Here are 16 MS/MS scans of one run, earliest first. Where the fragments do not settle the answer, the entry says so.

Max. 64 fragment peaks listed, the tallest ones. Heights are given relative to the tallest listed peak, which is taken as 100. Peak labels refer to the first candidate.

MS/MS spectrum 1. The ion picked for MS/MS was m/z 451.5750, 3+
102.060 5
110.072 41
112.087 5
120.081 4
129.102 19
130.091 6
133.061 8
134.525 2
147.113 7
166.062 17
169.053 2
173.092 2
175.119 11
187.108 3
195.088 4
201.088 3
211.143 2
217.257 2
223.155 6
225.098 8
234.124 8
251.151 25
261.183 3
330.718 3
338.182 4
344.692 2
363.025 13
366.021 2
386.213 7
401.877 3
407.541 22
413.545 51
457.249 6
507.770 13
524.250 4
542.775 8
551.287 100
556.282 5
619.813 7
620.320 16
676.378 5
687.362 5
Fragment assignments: 175.119: y1+ +R; 386.213: y4+ +PGG; 620.320: y6+ +PH; 457.249: y8++ +HR; 507.770: y9++ +T; 551.287: y10++ +S; 619.813: y11++ +H; 413.545: y11+++; 251.151: b2+ +IH; 338.182: b3+ +S; 542.775: y10-NH3++; 223.155: a2+; 225.098: int. HS; 110.072: Imm-H; 112.087: Imm-R-NH3
Matches:
1. IHSTHRPHPGGR isolated at M+1, probability 99%
Explained intensity: 65%
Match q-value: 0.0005
Observed mass: 1351.703 Da (M+1 peak)

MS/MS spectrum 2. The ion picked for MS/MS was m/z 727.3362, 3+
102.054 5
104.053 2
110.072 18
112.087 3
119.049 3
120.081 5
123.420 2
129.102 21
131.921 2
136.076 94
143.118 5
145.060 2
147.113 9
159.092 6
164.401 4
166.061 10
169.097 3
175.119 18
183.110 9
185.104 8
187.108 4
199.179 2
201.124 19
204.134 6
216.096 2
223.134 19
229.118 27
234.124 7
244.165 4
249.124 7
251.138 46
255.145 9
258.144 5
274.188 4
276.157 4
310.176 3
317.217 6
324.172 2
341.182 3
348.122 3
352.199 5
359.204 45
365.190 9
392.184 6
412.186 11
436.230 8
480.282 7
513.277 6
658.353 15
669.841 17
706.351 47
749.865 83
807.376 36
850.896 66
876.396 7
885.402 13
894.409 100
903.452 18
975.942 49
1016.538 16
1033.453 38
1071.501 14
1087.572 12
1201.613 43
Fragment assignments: 175.119: y1+ +R; 359.204: y3+ +SP; 658.353: y6+ +IAD; 1071.501: y10+; 706.351: y13++ +PSR; 749.865: y14++ +S; 807.376: y15++ +D; 850.896: y16++ +S; 894.409: y17++ +S; 975.942: y18++ +Y; 1033.453: y19++ +D; 229.118: b2+ +LD; 392.184: b3+ +Y; 255.145: y2-NH3+; 885.402: y17-H2O++; 201.124: a2+; 112.087: Imm-R-NH3; 136.076: Imm-Y
Matches:
1. LDYSSDSPSRPNSDIADSPR isolated at M+1, probability 99%
Explained intensity: 63%
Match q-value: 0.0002
Observed mass: 2178.987 Da (M+1 peak)

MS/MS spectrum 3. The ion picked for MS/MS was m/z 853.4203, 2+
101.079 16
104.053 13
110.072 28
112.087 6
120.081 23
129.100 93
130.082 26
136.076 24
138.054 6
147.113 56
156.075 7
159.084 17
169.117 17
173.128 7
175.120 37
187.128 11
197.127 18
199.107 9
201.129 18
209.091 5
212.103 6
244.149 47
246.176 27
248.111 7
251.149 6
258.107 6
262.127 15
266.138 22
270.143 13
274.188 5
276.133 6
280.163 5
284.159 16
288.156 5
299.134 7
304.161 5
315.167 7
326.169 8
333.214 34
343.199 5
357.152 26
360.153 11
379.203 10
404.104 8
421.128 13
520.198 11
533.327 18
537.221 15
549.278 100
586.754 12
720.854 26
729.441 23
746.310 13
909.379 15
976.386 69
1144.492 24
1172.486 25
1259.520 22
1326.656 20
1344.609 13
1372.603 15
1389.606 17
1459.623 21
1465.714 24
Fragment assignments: 147.113: y1+ +K; 333.214: y3+ +SV; 533.327: y5+ +SL; 729.441: y7+ +PV; 421.128: b3+ +C[+45.9877]DR; 520.198: b4+ +V; 746.310: b6+ +PE; 976.386: b8+ +TE; 537.221: b9++ +P; 1172.486: b10+ +V; 586.754: b10++; 1259.520: b11+ +S; 1372.603: b12+ +L; 404.104: b3-NH3+; 270.143: int. SLS-H2O; 284.159: int. PVS; 288.156: int. SLS; 326.169: int. VPE; 112.087: Imm-R-NH3
Matches:
1. C[+45.9877]DRVPETEPVSLSVK isolated at M+1, probability 99%
Explained intensity: 31%
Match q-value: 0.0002
Observed mass: 1704.826 Da (M+1 peak)

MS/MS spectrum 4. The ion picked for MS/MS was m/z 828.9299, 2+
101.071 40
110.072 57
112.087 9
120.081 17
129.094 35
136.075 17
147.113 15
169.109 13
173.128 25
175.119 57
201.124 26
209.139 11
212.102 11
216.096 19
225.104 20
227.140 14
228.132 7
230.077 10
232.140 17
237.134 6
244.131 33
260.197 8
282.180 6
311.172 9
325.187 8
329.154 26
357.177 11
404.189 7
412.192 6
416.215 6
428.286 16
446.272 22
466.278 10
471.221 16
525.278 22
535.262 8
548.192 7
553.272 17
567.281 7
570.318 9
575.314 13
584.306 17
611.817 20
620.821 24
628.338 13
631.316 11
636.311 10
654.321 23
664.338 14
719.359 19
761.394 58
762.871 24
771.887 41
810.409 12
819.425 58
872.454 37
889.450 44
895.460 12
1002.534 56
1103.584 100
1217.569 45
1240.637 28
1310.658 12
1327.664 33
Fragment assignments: 175.119: y1+ +R; 232.140: y2+ +G; 446.272: y4+ +TL; 575.314: y5+ +E; 761.394: y6+ +W; 889.450: y7+ +Q; 1002.534: y8+ +L; 1103.584: y9+ +T; 1240.637: y10+ +H; 620.821: y10++; 1327.664: y11+ +S; 664.338: y11++; 771.887: y13++ +SQ; 201.124: b2+ +LS; 416.215: b4+ +QS; 553.272: b5+ +H; 654.321: b6+ +T; 895.460: b8+ +LQ; 611.817: y10-H2O++; 1310.658: y11-NH3+; 719.359: y12-H2O++; 311.172: b3-H2O+; 535.262: b5-H2O+; 636.311: b6-H2O+; 173.128: a2+; 525.278: a5+; 819.425: prec-H2O++; 216.096: int. SQ; 101.071: Imm-Q; 110.072: Imm-H; 112.087: Imm-R-NH3
Matches:
1. LSQSHTLQWETLGR isolated at M+1, probability 99%
Explained intensity: 64%
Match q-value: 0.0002
Observed mass: 1655.845 Da (M+1 peak)

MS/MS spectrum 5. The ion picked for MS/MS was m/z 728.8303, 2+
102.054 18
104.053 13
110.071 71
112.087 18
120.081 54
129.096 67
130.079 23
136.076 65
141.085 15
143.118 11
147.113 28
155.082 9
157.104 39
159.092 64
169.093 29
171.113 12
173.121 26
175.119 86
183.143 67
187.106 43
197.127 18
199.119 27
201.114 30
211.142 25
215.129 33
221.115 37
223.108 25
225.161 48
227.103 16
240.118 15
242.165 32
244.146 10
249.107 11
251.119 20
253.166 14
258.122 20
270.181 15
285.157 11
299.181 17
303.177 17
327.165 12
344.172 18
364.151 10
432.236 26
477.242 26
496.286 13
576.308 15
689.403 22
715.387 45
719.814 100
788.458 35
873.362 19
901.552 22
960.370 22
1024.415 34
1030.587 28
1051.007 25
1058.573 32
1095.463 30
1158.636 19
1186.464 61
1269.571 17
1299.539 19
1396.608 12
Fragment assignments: 175.119: y1+ +R; 432.236: y3+ +AW; 960.370: y7+; 1186.464: y9+ +PE; 1299.539: y10+ +L; 496.286: b4+; 1024.415: b8+; 1095.463: b9+ +A; 344.172: y2-NH3+; 253.166: b2-NH3+; 719.814: prec-NH3++; 102.054: Imm-E; 112.087: Imm-R-NH3; 136.076: Imm-Y; 159.092: Imm-W
Matches:
1. RLPESYC[+45.9877]EAWR isolated at M+1, probability 99%
Explained intensity: 32%
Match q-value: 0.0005
Observed mass: 1455.646 Da (M+1 peak)

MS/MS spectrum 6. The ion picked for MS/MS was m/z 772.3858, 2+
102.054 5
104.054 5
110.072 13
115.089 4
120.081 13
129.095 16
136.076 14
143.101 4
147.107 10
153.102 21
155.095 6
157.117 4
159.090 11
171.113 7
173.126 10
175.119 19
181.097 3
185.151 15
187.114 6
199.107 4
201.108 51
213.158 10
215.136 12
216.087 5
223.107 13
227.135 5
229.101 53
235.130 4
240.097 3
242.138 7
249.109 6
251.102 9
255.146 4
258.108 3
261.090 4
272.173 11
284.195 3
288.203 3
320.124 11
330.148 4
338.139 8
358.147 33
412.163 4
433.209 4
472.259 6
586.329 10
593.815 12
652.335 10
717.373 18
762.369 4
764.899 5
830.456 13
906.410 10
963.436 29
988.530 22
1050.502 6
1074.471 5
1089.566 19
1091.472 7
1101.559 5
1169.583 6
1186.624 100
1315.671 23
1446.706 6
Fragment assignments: 175.119: y1+ +R; 272.173: y2+ +P; 586.329: y5+ +SLN; 717.373: y6+ +M; 830.456: y7+ +L; 988.530: y9+ +GT; 1089.566: y10+ +T; 1186.624: y11+ +P; 593.815: y11++; 1315.671: y12+ +E; 1446.706: y13+ +M; 229.101: b2+ +PM; 358.147: b3+ +E; 255.146: y2-NH3+; 1169.583: y11-NH3+; 201.108: a2+; 330.148: a3+; 171.113: int. PT-CO; 181.097: int. PT-H2O; 199.107: int. PT; 261.090: int. ME; 433.209: int. TLMS; 102.054: Imm-E; 104.054: Imm-M
Matches:
1. PMEPTGTLMSLNPR, probability 99%
Explained intensity: 56%
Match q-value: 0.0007
Observed mass: 1542.757 Da

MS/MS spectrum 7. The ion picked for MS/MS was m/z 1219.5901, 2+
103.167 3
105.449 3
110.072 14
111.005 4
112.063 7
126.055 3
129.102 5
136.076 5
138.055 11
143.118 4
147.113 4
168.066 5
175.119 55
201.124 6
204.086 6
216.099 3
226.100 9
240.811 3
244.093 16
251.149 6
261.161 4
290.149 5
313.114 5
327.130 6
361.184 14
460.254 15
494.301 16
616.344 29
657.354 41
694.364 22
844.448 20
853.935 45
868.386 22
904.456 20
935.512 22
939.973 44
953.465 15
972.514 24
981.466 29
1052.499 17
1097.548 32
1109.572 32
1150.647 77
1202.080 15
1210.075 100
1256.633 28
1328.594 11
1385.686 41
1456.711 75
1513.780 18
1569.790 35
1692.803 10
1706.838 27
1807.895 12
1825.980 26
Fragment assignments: 175.119: y1+ +R; 290.149: y2+ +D; 361.184: y3+ +A; 460.254: y4+ +V; 616.344: y6+ +GV; 844.448: y8+ +VE; 972.514: y9+ +Q; 1109.572: y10+ +H; 1256.633: y11+ +F; 1385.686: y12+ +E; 1456.711: y13+ +A; 1569.790: y14+ +L; 1706.838: y15+ +H; 853.935: y15++; 1807.895: y16+ +T; 904.456: y16++; 939.973: y17++ +A; 1097.548: y20++ +SLD; 244.093: b2+ +NE; 868.386: b8+; 981.466: b9+ +L; 1052.499: b10+ +A; 1328.594: b12+ +EF; 1692.803: b15+ +HQV; 313.114: b3-H2O+; 216.099: a2+; 953.465: a9+; 1210.075: prec-H2O++; 201.124: int. SL; 251.149: int. HL; 110.072: Imm-H
Matches:
1. NESLDATHLAEFHQVEGVVADR isolated at M+1, probability 99%
Explained intensity: 72%
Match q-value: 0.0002
Observed mass: 2437.166 Da (M+1 peak)

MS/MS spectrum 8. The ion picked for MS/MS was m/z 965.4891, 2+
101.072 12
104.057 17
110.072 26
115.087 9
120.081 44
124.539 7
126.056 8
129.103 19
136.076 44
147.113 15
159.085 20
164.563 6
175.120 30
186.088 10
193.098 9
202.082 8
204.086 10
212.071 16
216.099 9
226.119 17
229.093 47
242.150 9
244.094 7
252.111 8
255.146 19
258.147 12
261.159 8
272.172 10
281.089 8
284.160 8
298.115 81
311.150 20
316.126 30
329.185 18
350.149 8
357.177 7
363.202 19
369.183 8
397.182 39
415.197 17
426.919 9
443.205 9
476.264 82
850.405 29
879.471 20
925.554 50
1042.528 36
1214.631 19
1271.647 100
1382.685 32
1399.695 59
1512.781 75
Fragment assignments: 175.120: y1+ +R; 363.202: y3+ +ST; 879.471: y7+; 1042.528: y8+ +Y; 1214.631: y10+ +TA; 1271.647: y11+ +G; 1399.695: y12+ +Q; 1512.781: y13+ +L; 229.093: b2+ +NN; 316.126: b3+ +S; 415.197: b4+ +V; 1382.685: y12-NH3+; 298.115: b3-H2O+; 397.182: b4-H2O+; 186.088: int. QG; 202.082: int. NS; 242.150: int. LQ; 329.185: int. QLS; 101.072: Imm-Q; 120.081: Imm-F; 136.076: Imm-Y
Matches:
1. NNSVLQGTAYFQQLSTR isolated at M+3, probability 99%
Explained intensity: 60%
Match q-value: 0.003
Observed mass: 1928.964 Da (M+3 peak)

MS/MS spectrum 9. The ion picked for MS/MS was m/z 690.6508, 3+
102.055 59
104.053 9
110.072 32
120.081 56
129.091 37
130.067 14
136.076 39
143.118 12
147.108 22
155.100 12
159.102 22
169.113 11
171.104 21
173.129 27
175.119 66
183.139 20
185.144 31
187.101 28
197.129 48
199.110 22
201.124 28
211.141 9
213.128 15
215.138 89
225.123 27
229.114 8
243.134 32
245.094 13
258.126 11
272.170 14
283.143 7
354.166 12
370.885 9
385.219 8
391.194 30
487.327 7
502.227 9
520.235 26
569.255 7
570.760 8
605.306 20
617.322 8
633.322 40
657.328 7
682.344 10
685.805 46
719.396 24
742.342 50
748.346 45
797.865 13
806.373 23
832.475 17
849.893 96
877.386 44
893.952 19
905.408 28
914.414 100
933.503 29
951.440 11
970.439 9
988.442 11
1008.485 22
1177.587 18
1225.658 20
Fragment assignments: 175.119: y1+ +R; 391.194: y3+ +SE; 520.235: y4+ +E; 633.322: y5+ +L; 748.346: y6+ +D; 877.386: y7+ +E; 685.805: y11++; 742.342: y12++ +I; 806.373: y13++ +Q; 849.893: y14++ +S; 914.414: y15++ +E; 243.134: b2+ +EL; 502.227: y4-H2O+; 797.865: y13-NH3++; 905.408: y15-H2O++; 225.123: b2-H2O+; 354.166: b3-H2O+; 569.255: b5-H2O+; 682.344: b6-H2O+; 102.055: a1+; 215.138: a2+
Matches:
1. ELESQITELQEDLESER, carrying a sodium ion in place of a proton (+21.982 Da) at an undetermined site, probability 90%
Observed mass: 2068.931 Da

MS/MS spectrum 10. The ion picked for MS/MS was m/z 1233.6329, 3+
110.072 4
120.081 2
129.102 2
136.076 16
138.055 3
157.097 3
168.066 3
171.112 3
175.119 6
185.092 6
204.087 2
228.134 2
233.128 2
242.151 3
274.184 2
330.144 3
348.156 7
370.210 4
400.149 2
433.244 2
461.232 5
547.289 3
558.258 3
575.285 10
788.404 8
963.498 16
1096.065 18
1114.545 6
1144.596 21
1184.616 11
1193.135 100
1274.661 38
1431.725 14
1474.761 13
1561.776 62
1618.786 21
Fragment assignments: 175.119: y1+ +R; 788.404: y13++; 963.498: y17++; 1096.065: y20++ +PPA; 1144.596: y21++ +P; 1193.135: y22++ +P; 1274.661: y23++ +Y; 1431.725: y26++ +SNI; 1561.776: y28++ +PY; 1618.786: y29++ +N; 185.092: b2+ +SP; 348.156: b3+ +Y; 461.232: b4+ +L; 575.285: b5+ +N; 1184.616: y10-NH3+; 330.144: b3-H2O+; 558.258: b5-NH3+; 157.097: a2+; 433.244: a4+; 228.134: int. LN; 136.076: Imm-Y
Matches:
1. SPYLNPYSNIYPPPPAPGPVPNYPTVTRPLIC[+45.9877]R isolated at M+2, probability 90%
Explained intensity: 87%
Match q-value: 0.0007
Observed mass: 3697.877 Da (M+2 peak)

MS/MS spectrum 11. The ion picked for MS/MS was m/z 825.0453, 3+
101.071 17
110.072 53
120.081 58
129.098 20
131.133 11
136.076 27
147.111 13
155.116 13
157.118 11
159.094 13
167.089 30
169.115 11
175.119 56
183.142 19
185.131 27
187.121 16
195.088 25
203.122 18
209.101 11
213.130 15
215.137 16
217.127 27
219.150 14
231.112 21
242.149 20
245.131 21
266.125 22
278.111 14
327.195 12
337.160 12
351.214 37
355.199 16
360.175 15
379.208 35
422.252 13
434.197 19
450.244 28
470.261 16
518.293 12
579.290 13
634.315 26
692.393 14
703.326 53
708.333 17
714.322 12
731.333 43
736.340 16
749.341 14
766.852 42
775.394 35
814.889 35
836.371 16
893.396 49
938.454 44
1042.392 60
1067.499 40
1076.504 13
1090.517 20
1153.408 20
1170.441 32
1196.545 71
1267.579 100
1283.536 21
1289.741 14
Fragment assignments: 175.119: y1+ +R; 434.197: y4+ +SGD; 634.315: y6+ +SL; 749.341: y7+ +D; 836.371: y8+ +S; 893.396: y9+ +G; 1042.392: y10+ +C[+45.9877]; 1170.441: y11+ +Q; 1283.536: y12+ +L; 231.112: b2+ +VM; 736.340: b6+; 1090.517: b10+; 731.333: y7-H2O+; 1153.408: y11-NH3+; 203.122: a2+; 708.333: a6+; 355.199: int. PSAV; 101.071: Imm-Q; 120.081: Imm-F
Matches:
1. VMETFQPSAVVLQC[+45.9877]GSDSLSGDR isolated at M+1, probability 99%
Explained intensity: 32%
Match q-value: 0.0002
Observed mass: 2472.114 Da (M+1 peak)

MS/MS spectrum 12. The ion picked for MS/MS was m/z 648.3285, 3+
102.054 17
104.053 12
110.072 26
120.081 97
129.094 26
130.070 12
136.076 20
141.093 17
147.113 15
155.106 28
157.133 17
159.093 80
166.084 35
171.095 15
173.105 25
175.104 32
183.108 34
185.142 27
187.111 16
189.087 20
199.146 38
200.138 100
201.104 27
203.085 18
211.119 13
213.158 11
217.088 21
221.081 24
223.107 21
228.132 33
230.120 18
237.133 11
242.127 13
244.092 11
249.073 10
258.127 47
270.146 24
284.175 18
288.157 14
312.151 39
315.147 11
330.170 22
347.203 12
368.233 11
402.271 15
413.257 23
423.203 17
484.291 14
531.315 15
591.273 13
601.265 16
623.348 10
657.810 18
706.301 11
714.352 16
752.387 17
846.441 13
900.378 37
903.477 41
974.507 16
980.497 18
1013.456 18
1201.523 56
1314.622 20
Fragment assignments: 347.203: y3+ +ATR; 591.273: y5+ +ED; 706.301: y6+ +D; 900.378: y8+ +GH; 1013.456: y9+ +L; 1201.523: y11+ +GM; 601.265: y11++; 1314.622: y12+ +L; 657.810: y12++; 714.352: y13++ +L; 228.132: b2+ +NI; 223.107: y4-NH3++; 200.138: a2+; 270.146: int. STV-H2O; 288.157: int. STV; 102.054: Imm-E; 104.053: Imm-M; 110.072: Imm-H
Matches:
1. NISTVLLGMLGHDEDATR isolated at M+1, probability 99%
Explained intensity: 30%
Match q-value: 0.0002
Observed mass: 1941.964 Da (M+1 peak)

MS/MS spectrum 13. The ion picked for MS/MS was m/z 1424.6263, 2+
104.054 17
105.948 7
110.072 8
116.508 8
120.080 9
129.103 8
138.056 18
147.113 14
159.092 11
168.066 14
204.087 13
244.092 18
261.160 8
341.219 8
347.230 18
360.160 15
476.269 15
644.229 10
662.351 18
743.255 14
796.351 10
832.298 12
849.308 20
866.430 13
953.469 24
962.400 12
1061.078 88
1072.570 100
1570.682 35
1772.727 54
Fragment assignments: 147.113: y1+ +K; 347.230: y3+ +SL; 476.269: y4+ +E; 662.351: y5+ +W; 866.430: y7+ +GF; 953.469: y8+ +S; 1570.682: y14+; 1772.727: y16+ +SD; 360.160: b3+ +LDM; 849.308: b7+; 962.400: b8+ +L; 129.103: y1-H2O+; 832.298: b7-NH3+; 244.092: int. NE; 104.054: Imm-M; 120.080: Imm-F; 159.092: Imm-W
Matches:
1. LDMMNEDLLSDGTSENESGFWESLK isolated at M+1, probability 90%
Explained intensity: 51%
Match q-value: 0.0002
Observed mass: 2847.238 Da (M+1 peak)

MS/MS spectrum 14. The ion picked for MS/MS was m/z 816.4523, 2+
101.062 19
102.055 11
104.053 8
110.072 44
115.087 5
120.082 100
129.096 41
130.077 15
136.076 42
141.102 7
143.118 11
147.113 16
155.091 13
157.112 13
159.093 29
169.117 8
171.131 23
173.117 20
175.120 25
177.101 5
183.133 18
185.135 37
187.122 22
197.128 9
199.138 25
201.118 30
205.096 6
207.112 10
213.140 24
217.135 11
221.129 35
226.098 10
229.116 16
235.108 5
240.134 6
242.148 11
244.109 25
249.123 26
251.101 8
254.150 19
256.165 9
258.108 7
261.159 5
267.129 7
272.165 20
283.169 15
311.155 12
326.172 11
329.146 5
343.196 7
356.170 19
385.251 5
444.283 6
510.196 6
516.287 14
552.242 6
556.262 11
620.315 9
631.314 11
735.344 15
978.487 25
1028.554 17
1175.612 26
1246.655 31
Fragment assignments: 175.120: y1+ +R; 1028.554: y9+; 1175.612: y10+ +F; 272.165: b3+ +LTG; 385.251: b4+ +I; 1246.655: b12+; 197.128: b2-H2O+; 254.150: b3-H2O+; 120.082: Imm-F
Matches:
1. LTGIAFGDLNPFPLR isolated at M+1, probability 80%
Observed mass: 1630.890 Da (M+1 peak)

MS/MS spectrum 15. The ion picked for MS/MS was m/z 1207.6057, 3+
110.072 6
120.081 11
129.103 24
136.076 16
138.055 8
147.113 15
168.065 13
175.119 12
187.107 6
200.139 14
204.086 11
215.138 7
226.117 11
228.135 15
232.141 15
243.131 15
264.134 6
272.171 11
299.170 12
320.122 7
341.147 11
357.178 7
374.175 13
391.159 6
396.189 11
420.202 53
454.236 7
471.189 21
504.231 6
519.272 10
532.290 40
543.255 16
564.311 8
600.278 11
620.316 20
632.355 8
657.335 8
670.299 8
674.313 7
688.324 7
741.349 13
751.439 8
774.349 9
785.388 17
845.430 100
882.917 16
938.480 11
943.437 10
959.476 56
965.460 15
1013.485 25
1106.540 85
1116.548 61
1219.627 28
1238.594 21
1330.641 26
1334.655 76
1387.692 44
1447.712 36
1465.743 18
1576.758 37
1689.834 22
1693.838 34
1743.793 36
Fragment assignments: 175.119: y1+ +R; 232.141: y2+ +G; 420.202: y4+ +GM; 519.272: y5+ +V; 620.316: y6+ +T; 845.430: y8+ +PQ; 959.476: y9+ +N; 1106.540: y10+ +F; 1219.627: y11+ +I; 1334.655: y12+ +D; 1447.712: y13+ +I; 1576.758: y14+ +E; 1689.834: y15+ +L; 1116.548: y20++; 228.135: b2+ +LN; 299.170: b3+ +A; 1330.641: b12+; 1387.692: b13+ +G; 965.460: b18++; 657.335: b12-NH3++; 882.917: b17-H2O++; 1013.485: b19-NH3++; 200.139: a2+; 215.138: int. LT; 226.117: int. PQ; 341.147: int. PQD; 357.178: int. QDL; 396.189: int. PPSN; 543.255: int. PPSNF; 670.299: int. PQDLTD; 120.081: Imm-F; 136.076: Imm-Y
Matches:
1. LNAKPQDLTDAYGPPSNFLEIDIFNPQTVGMGR isolated at M+2, probability 99%
Explained intensity: 67%
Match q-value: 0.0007
Observed mass: 3619.795 Da (M+2 peak)

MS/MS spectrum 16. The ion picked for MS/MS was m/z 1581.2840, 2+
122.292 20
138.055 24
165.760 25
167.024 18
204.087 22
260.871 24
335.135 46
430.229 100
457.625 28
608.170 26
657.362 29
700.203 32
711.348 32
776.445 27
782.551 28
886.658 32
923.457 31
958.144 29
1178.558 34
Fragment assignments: 430.229: y4+; 657.362: y6+ +NL; 923.457: b8+; 335.135: int. YGN
Matches:
1. VYGNYLVNPESGYNVSLLYDLENLPADK isolated at M+2, probability 55%
Observed mass: 3160.553 Da (M+2 peak)

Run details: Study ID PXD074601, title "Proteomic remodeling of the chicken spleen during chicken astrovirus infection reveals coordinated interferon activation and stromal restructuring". The sample originates from Gallus gallus. Recorded for this sample: strain: specific-pathogen-free White Leghorn; material: spleen; time: 4 days post-infection. Enzymatic digestion was performed using trypsin. The measurements were made on Q Exactive.